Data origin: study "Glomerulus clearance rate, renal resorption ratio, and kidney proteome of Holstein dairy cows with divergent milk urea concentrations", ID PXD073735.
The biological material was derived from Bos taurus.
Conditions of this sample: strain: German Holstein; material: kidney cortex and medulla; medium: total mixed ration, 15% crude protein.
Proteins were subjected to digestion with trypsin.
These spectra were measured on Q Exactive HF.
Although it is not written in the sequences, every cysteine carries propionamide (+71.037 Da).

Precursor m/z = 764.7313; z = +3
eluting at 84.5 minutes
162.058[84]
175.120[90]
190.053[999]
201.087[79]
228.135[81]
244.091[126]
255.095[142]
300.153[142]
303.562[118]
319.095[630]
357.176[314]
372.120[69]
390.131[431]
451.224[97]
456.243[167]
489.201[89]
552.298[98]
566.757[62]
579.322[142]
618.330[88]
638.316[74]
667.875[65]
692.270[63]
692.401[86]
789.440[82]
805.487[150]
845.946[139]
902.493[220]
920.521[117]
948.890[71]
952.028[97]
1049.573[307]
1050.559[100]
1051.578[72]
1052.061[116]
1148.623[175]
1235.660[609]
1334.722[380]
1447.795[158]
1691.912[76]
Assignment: [+42.0106]-M[+15.9949]EAVLNELVSVEDLLKFER
Probability correct: 0.99
Chemical formula: C101H166N24O34S
Intensity explained: 89%
Source protein: Mitochondrial fission 1 protein (FIS1, Q3T0I5)
Residues: 1-19
Annotation:
* 175.120 = y1 +R
* 451.224 = y3 +FE
* 579.322 = y4 +K
* 692.401 = y5 +L
* 805.487 = y6 +L
* 920.521 = y7 +D
* 1049.573 = y8 +E
* 1148.623 = y9 +V
* 1235.660 = y10 +S
* 618.330 = y10^2
* 1334.722 = y11 +V
* 667.875 = y11^2
* 1447.795 = y12 +L
* 845.946 = y14^2 +NE
* 902.493 = y15^2 +L
* 952.028 = y16^2 +V
* 1052.061 = y18^2 +EA
* 190.053 = b1 +[+42.0106]-M[+15.9949]
* 319.095 = b2 +E
* 390.131 = b3 +A
* 489.201 = b4 +V
* 255.095 = b2-CH4SO
* 372.120 = b3-H2O
* 162.058 = a1
* 201.087 = int. EA
* 228.135 = int. LN
* 244.091 = int. NE
* 300.153 = int. EAV
* 357.176 = int. LNE
* 456.243 = int. VLNE